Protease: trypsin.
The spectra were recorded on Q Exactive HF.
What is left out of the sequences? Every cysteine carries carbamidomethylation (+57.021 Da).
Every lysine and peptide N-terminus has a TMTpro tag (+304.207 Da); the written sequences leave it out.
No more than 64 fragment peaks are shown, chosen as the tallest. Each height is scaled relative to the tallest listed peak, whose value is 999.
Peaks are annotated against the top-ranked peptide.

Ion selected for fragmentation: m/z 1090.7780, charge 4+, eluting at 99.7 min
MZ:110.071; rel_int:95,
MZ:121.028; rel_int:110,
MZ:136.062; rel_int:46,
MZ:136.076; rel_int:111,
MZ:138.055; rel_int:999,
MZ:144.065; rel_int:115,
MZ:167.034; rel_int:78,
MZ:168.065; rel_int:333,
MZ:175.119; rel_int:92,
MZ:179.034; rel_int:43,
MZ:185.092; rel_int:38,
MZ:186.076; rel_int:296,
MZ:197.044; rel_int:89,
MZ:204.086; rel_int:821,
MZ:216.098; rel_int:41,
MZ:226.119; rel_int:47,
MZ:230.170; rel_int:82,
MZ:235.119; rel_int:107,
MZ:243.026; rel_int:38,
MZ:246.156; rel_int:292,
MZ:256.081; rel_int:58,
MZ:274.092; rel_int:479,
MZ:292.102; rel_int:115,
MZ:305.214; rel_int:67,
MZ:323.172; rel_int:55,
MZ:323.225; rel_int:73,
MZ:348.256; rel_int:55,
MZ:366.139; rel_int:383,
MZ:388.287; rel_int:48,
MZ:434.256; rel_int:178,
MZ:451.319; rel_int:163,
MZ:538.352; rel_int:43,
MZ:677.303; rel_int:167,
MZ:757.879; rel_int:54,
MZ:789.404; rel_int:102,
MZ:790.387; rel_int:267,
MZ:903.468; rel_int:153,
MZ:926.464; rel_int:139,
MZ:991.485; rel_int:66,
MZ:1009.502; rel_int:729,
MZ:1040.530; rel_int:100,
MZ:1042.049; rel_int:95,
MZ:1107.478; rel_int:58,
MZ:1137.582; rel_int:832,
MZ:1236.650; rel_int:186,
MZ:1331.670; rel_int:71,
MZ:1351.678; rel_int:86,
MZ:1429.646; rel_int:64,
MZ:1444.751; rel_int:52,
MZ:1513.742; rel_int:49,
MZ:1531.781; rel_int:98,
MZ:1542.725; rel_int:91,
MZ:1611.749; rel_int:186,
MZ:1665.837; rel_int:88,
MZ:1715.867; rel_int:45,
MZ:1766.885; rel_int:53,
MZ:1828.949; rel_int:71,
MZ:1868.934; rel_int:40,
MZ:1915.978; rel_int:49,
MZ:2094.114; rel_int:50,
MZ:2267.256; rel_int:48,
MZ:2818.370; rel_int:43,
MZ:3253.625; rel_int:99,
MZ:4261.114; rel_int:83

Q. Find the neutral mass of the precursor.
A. 4359.083 Da; that is (m/z − 1.00728) times 4.

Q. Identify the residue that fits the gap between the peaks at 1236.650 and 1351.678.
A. A gap of 115.028 fits aspartate (D), residue mass 115.027.

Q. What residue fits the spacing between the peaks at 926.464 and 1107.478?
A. The two peaks differ by 181.014; this matches threonine (T) with phosphorylation, residue mass 181.014.

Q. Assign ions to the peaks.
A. 1137.582: y10, 1009.502: b7-98, 246.156: y2, 790.387: y7, 1611.749: b12-18, 1236.650: y11, 434.256: b1, 677.303: y6, 903.468: y8, 926.464: b6, 136.076: immonium Y, 235.119: int. PH, 789.404: b5, 1040.530: y9, 3253.625: y31, 1531.781: b12-98, 110.071: immonium H, 175.119: y1, 1542.725: b11, 1665.837: y16, 1351.678: y12, 1331.670: b10-98, 1828.949: b15-98, 305.214: cleaved tag, 1429.646: b10, 1107.478: b7, 323.172: int. PPQ, 1766.885: y17, 1444.751: b11-98, 1915.978: b16-98, 1513.742: b27-98^2+, 226.119: int. PQ, 1715.867: b14-98, 2818.370: y27, 216.098: int. SQ, 185.092: int. PS

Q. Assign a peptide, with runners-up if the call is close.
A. EPSGNHT[Phospho]PPQLSPSLSQSTYTTGGSLDVPHIIMQGDAR, probability 99%

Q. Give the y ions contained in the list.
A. y1, y2, y6, y7, y8, y9, y10, y11, y12, y16, y17, y27 and y31.

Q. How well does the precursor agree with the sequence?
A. Theory gives m/z 1090.7774; the error is then +0.6 ppm.

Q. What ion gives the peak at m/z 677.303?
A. Peak at m/z 677.303, assigned y6: the last 6 residues (MQGDAR), charge 1+.

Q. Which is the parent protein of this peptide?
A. Ankyrin repeat and sterile alpha motif domain-containing protein 1B (Anks1b, P0C6S7), residues 963 to 1000; the same sequence is also encoded elsewhere (other genes: 1).